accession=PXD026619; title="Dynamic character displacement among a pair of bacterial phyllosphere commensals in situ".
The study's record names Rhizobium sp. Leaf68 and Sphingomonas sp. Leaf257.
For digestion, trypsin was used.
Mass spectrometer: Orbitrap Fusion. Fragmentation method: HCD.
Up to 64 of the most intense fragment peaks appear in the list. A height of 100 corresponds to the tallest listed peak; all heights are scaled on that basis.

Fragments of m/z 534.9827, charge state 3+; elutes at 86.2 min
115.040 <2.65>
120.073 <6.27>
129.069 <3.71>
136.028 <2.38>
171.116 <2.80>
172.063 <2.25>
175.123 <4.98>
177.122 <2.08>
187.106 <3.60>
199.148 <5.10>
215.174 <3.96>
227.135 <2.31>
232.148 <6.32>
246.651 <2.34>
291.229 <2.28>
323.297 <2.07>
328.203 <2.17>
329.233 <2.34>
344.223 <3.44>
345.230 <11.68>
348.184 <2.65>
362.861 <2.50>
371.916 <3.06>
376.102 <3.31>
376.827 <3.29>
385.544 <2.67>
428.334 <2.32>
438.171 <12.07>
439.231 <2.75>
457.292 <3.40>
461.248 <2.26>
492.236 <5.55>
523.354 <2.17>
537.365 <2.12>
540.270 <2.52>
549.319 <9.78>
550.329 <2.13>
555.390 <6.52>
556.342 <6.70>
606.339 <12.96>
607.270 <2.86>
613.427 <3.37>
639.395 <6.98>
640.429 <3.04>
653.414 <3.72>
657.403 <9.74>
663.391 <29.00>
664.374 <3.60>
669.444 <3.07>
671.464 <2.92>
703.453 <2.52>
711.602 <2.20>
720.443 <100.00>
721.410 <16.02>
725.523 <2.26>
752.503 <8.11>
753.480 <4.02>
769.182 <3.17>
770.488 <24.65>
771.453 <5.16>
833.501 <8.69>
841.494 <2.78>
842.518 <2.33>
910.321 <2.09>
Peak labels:
175.123 → y1
232.148 → y2
345.230 → y3
246.651 → y4(2+)
549.319 → y5
606.339 → y6
663.391 → y7
833.501 → y9
457.292 → b4
556.342 → b5
657.403 → b6
770.488 → b7
328.203 → y3-NH3
639.395 → b6-H2O
752.503 → b7-H2O
753.480 → b7-NH3
550.329 → y5 iso1
Interpretation: TNKLVTLIGGGGFLGR [confident, 99%]
Chemical formula: C72H123N21O20
Intensity explained: 37%
Order not shown by the fragments: T1-L4, I8-G9